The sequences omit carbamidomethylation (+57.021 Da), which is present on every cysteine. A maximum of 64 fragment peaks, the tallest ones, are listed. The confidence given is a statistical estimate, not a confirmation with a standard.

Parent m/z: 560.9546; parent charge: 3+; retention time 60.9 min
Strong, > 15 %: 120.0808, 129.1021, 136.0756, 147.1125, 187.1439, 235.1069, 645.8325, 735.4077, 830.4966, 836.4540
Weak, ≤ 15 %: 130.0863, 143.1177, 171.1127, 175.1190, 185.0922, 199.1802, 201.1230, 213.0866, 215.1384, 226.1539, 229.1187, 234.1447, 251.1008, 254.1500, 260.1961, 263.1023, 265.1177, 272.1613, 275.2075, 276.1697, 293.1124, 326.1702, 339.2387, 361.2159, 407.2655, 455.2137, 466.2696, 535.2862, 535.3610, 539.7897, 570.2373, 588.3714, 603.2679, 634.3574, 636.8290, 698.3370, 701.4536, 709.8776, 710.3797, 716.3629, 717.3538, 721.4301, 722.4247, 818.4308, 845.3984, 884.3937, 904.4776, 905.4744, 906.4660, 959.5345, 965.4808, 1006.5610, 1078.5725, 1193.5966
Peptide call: DFKPDLEDGEKFLK - firm, 99%
Modified residues: none; Calculated mass: 1679.8407 Da; Matched intensity: 55%; Bond coverage: 11 of 13; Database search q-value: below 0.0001; Organism: Nasonia vitripennis; Precursor neutral mass: 1679.842 Da
Peak identities: 120.0808: F immonium; 129.1021: y1-H2O; 130.0863: y1-NH3; 147.1125: y1; 235.1069: a2; 260.1961: y2; 263.1023: b2; 326.1702: internal-PDL; 361.2159: y6(2+); 407.2655: y3; 455.2137: internal-PDLE; 535.3610: y4; 539.7897: y9(2+); 570.2373: internal-PDLED; 603.2679: b5; 636.8290: y11-H2O(2+); 645.8325: y11(2+); 698.3370: b6-H2O; 709.8776: y12(2+); 710.3797: y12(2+) M+1; 716.3629: b6; 721.4301: y6; 818.4308: y7-H2O; 836.4540: y7; 845.3984: b7; 965.4808: y8; 1078.5725: y9; 1193.5966: y10
Probably co-isolated: YEEITNLIK, 2+, precursor 561.81. Ions: 293.1124: b2; 588.3714: y5; 701.4536: y6; 830.4966: y7; 959.5345: y8

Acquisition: Sample: Nasonia vitripennis. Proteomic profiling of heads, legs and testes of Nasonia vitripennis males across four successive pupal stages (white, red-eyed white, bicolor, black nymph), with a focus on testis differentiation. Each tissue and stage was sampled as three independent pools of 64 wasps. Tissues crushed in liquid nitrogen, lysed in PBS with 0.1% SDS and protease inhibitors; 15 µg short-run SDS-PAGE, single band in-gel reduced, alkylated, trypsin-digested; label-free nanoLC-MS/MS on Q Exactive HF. Cleavage enzyme: trypsin. Analysis was carried out on Q Exactive HF.